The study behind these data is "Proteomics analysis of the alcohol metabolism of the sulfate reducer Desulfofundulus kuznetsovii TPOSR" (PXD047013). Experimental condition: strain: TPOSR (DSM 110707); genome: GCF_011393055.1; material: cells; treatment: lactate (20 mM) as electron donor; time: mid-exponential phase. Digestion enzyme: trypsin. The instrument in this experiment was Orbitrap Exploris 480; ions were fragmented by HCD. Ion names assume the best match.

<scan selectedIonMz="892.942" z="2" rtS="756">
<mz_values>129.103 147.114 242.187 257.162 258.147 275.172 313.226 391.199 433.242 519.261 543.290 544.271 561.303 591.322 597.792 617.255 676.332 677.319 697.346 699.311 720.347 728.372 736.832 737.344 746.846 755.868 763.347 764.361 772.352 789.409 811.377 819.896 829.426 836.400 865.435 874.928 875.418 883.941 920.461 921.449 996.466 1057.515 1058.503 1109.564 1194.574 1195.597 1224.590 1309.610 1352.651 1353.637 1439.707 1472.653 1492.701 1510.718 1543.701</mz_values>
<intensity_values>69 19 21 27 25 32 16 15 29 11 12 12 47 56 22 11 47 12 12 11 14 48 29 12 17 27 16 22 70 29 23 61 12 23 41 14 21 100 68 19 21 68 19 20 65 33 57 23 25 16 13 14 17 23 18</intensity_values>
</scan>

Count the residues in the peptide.
Its length is 15 residues.

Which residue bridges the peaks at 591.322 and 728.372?
That is a gap of 137.050, so it matches histidine (H) (residue mass 137.059).

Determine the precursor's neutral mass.
Take the m/z, subtract 1.00728, multiply what remains by 2, and you get 1783.869 Da.

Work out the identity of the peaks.
147.114,y1 +K
275.172,y2 +Q
433.242,y4 +SA
561.303,y5 +Q
676.332,y6 +D
789.409,y7 +L
920.461,y8 +M
1057.515,y9 +H
1194.574,y10 +H
597.792,y10 2+
1309.610,y11 +D
1472.653,y12 +Y
736.832,y12 2+
1543.701,y13 +A
772.352,y13 2+
836.400,y14 2+ +K
242.187,b2 +LK
313.226,b3 +A
591.322,b5 +YD
728.372,b6 +H
865.435,b7 +H
996.466,b8 +M
1109.564,b9 +L
1224.590,b10 +D
1352.651,b11 +Q
720.347,b12 2+ +S
1510.718,b13 +A
755.868,b13 2+
819.896,b14 2+ +Q
129.103,y1-H2O
257.162,y2-H2O
258.147,y2-NH3
543.290,y5-H2O
544.271,y5-NH3
763.347,y13-H2O 2+
1492.701,b13-H2O
746.846,b13-H2O 2+
811.377,b14-NH3 2+
883.941,precursor-H2O 2+

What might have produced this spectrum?
LKAYDHHMLDQSAQK
Estimated probability: 99%

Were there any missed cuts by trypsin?
1; cleavage was missed after K2.

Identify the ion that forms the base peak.
You are looking at precursor-H2O 2+ at m/z 883.941, which corresponds to the whole peptide after loss of water.

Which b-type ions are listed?
b2, b3, b5, b6, b7, b8, b9, b10, b11, b12, b13 and b14.